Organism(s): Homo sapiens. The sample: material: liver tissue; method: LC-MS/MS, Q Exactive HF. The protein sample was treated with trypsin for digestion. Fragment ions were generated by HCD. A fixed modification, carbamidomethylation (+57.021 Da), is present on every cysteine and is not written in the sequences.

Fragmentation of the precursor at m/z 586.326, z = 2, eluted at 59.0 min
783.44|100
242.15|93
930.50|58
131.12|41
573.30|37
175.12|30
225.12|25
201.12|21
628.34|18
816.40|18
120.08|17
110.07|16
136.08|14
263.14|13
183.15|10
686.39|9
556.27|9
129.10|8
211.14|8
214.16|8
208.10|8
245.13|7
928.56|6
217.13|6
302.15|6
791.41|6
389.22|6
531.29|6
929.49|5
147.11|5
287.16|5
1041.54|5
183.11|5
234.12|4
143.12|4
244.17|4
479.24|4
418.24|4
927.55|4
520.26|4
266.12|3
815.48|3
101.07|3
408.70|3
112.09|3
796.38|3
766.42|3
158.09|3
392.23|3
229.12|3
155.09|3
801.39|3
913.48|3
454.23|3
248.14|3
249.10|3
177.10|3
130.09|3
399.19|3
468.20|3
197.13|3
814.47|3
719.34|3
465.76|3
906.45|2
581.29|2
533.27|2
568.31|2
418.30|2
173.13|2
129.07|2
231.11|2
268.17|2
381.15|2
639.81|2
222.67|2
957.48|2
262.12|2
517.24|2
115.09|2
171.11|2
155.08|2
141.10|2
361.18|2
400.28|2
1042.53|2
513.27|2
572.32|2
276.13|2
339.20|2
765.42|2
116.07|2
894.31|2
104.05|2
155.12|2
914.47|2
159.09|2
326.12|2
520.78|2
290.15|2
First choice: LQFPLPTAQ(+0.98)R
Confidence: firm
Modifications: deamidation on Q9 | Matched intensity: 58% | Bonds covered: 5 of 9 | Species: Homo sapiens | Observed mass: 1170.637 Da
Assignments: y7+ 783.44, b2+ 242.15, y8+ 930.50, y5+ 573.30, y1+ 175.12, b2-NH3+ 225.12, imm(F) 120.08, PL-CO internal 183.15, y6+ 686.39, y5-NH3+ 556.27, PL internal 211.14, a2+ 214.16, FP internal 245.13, FP-CO internal 217.13, b3+ 389.22, y5++ 287.16, y9-NH3+ 1041.54, imm(Q) 101.07, imm(R-NH3) 112.09, y7-NH3+ 766.42, y1-NH3+ 158.09, y7++ 392.23, y8-NH3+ 913.48, QF-CO internal 248.14, PTAQ(+0.98) internal 399.19, y8++ 465.76, QF internal 276.13, y9-H2O++ 520.78